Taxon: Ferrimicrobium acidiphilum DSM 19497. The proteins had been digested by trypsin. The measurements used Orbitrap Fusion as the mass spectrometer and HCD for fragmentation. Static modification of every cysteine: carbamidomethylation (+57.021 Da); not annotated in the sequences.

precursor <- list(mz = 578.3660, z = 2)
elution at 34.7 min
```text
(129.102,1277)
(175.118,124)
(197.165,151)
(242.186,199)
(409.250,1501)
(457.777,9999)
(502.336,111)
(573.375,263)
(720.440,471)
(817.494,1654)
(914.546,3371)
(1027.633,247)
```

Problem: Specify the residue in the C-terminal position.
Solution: Arginine (R)

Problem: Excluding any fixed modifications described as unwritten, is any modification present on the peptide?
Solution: Modifications to report: none.

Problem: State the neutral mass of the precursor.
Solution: 1154.717 Da, which is the difference m/z − 1.00728 multiplied by 2.

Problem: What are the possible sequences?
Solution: KIPPFATLIR
Chance of being right: 99%

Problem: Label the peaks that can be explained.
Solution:
y1 175.118
b2 242.186
y7++ 409.250
y8++ 457.777
y4 502.336
y5 573.375
y6 720.440
y7 817.494
y8 914.546
y9 1027.633

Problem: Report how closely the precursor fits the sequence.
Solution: A theoretical m/z of 578.3661 puts the error at -0.1 ppm.

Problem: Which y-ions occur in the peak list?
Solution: y1, y4, y5, y6, y7, y8 and y9.